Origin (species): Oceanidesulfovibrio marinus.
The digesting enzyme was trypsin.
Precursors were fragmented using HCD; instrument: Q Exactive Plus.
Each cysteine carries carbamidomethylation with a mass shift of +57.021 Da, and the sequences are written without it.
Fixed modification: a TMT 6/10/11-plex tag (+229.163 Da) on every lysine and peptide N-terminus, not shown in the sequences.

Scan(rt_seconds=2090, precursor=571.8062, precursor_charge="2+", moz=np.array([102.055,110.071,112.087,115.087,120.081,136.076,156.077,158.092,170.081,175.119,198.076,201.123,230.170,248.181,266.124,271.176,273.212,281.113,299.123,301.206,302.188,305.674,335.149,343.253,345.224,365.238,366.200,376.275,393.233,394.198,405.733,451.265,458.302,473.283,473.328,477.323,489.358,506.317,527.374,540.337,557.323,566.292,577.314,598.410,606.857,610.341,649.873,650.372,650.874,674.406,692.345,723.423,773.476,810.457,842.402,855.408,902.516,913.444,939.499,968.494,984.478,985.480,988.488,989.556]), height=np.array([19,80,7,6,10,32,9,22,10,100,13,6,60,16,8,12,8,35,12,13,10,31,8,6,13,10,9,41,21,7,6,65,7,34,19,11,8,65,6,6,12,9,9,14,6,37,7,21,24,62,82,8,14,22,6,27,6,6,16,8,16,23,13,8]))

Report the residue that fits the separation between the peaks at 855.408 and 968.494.
Observed 113.086, residue mass 113.084, matched to leucine or isoleucine (L/I).

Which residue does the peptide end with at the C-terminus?
Arginine (R).

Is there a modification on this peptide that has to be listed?
None to report.

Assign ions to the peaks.
175.12 is y1 +R, 451.27 is y3 +YL, 566.29 is y4 +D, 842.40 is y6 +FE, 301.21 is b1 +A, 577.31 is b3 +FE, 692.35 is b4 +D, 855.41 is b5 +Y, 968.49 is b6 +L, 158.09 is y1-NH3, 271.18 is y2-NH3, 273.21 is a1, 102.06 is Imm-E, 112.09 is Imm-R-NH3, 120.08 is Imm-F, 136.08 is Imm-Y, 230.17 is cleaved tag

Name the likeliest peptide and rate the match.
{"AFEDYLR": "95%"}

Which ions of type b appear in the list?
b1, b3, b4, b5 and b6.